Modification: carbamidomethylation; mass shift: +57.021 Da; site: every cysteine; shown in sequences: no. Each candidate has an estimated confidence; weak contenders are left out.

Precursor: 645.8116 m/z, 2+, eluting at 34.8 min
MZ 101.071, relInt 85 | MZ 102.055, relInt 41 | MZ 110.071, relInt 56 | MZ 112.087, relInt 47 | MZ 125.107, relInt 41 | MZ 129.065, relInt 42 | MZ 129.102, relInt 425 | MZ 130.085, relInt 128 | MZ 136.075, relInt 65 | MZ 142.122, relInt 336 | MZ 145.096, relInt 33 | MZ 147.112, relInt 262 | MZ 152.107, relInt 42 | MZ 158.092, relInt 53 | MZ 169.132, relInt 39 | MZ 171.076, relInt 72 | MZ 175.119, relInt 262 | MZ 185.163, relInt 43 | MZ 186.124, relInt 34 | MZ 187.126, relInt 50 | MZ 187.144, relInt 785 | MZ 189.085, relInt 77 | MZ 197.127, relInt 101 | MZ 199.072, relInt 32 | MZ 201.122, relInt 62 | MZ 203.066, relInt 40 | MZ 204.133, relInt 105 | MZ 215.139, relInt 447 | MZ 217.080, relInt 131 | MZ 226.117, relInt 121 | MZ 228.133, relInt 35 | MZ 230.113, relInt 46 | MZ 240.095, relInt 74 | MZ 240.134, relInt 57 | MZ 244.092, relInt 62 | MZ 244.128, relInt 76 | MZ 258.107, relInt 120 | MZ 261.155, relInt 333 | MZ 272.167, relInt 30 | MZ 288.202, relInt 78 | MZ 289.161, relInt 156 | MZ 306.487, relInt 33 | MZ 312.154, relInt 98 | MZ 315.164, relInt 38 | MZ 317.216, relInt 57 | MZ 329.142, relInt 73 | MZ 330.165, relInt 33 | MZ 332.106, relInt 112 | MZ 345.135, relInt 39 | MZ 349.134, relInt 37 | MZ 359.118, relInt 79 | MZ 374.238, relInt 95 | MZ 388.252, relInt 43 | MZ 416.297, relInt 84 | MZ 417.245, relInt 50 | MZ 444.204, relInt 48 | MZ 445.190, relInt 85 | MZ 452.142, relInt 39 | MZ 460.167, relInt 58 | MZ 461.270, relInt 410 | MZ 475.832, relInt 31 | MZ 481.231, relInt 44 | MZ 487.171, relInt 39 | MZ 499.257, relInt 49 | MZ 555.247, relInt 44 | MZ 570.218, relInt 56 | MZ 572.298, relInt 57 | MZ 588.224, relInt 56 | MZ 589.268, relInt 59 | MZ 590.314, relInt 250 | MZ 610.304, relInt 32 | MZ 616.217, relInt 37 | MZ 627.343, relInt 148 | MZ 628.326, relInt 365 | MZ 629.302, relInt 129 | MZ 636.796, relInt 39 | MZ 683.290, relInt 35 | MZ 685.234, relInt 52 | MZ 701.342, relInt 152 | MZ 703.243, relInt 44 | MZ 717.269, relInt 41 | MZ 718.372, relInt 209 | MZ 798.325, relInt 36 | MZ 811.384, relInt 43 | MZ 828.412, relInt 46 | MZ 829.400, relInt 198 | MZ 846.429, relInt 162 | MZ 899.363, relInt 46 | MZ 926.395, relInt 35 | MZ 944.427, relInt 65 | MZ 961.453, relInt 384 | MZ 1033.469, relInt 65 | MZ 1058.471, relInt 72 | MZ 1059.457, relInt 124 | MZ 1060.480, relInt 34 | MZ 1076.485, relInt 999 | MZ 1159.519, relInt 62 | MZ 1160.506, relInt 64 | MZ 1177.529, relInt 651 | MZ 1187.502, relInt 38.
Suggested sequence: ITDDQQESLNK
ID confidence: 0.99
Modifications: none
Chemical formula: C52H87N15O23
Cleavages seen: 10 of 10
Protein match: Lupus La protein homolog (Ssb, P32067)
Protein positions: 317-327
Observed mass: 1289.609 Da
Fragment assignments: 147.112 -> y1; 261.155 -> y2; 374.238 -> y3; 461.270 -> y4; 590.314 -> y5; 718.372 -> y6; 846.429 -> y7; 961.453 -> y8; 481.231 -> y8++; 1076.485 -> y9; 1177.529 -> y10; 589.268 -> y10++; 215.139 -> b2; 330.165 -> b3; 445.190 -> b4; 129.102 -> y1-H2O; 130.085 -> y1-NH3; 244.128 -> y2-NH3; 572.298 -> y5-H2O; 701.342 -> y6-NH3; 828.412 -> y7-H2O; 829.400 -> y7-NH3; 944.427 -> y8-NH3; 1058.471 -> y9-H2O; 1059.457 -> y9-NH3; 1159.519 -> y10-H2O; 1160.506 -> y10-NH3; 197.127 -> b2-H2O; 312.154 -> b3-H2O; 683.290 -> b6-H2O; 899.363 -> b8-H2O; 187.144 -> a2; 189.085 -> internal TD-CO; 199.072 -> internal TD-H2O; 201.122 -> internal SL; 217.080 -> internal TD; 228.133 -> internal LN; 230.113 -> internal QE-CO; 240.095 -> internal QE-H2O; 244.092 -> internal DQ; 258.107 -> internal QE; 315.164 -> internal SLN; 332.106 -> internal TDD; 359.118 -> internal DDQ; 444.204 -> internal ESLN; 460.167 -> internal TDDQ; 101.071 -> Imm-Q; 102.055 -> Imm-E

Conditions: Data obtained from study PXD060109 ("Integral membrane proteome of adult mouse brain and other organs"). The sample material stems from Mus musculus. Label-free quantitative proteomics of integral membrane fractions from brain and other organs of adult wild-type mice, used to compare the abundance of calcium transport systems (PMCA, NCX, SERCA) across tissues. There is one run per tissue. Conditions of this sample: genotype: wild type; material: spleen; extract: integral membrane fraction (carbonate-extracted); time: adult. The proteins had been digested by trypsin.